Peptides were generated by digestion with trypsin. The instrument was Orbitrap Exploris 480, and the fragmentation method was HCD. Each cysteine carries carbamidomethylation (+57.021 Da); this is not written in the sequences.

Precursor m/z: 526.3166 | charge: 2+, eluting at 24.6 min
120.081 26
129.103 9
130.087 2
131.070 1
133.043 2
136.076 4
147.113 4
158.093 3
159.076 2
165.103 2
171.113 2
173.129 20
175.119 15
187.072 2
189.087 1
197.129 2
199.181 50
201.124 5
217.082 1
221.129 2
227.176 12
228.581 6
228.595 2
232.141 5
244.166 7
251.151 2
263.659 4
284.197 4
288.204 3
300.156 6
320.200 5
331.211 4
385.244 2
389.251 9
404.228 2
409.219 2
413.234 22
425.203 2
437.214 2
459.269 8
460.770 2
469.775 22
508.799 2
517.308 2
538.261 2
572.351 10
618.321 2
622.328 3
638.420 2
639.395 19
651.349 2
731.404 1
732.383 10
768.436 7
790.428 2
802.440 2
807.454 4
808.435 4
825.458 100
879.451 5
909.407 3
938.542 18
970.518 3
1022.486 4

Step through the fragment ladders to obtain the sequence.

The precursor has m/z 526.3166 and charge 2+, which gives a neutral mass of 1050.619 Da.

y series | from C-terminus | start H2O + H+ (19.018):
y1 175.119: +156.101 = R
y2 288.204: +113.085 = L/I
y3 389.251: +101.047 = T
y5 639.395: +250.144 = a gap that could be H + L/I
y6 768.436: +129.041 = E
y7 825.458: +57.022 = G
y8 938.542: +113.084 = L/I
Remainder from the last y ion to MH+: 113.08 = L/I

From the N-terminus, the b series, with one proton (1.007) as its origin:
b2 227.176: +226.169 = tentatively L/I + L/I
b3 284.197: +57.021 = G

Combined: LLGE[250.144 Da]TLR. These steps give only the mass of each gap. I and L are not distinguished.

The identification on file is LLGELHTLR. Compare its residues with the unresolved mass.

The gap of 250.144 is LH, calculated 250.143.
Total: 1050.619 Da calculated, 1050.619 Da from the precursor.

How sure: 99%
Peak assignments:
y1: 175.119
y2: 288.204
y3: 389.251
y4 2+: 263.659
y5: 639.395
y5 2+: 320.200
y6: 768.436
y7: 825.458
y8: 938.542
y8 2+: 469.775
b2: 227.176
b3: 284.197
y1-NH3: 158.093
y7-H2O: 807.454
y7-NH3: 808.435
y7-H2O 2+: 404.228
y8-H2O 2+: 460.770
a2: 199.181
precursor-H2O 2+: 517.308
int GE-CO: 159.076
int LG: 171.113
int GE: 187.072
int LH: 251.151
int LGE: 300.156
int GELH: 437.214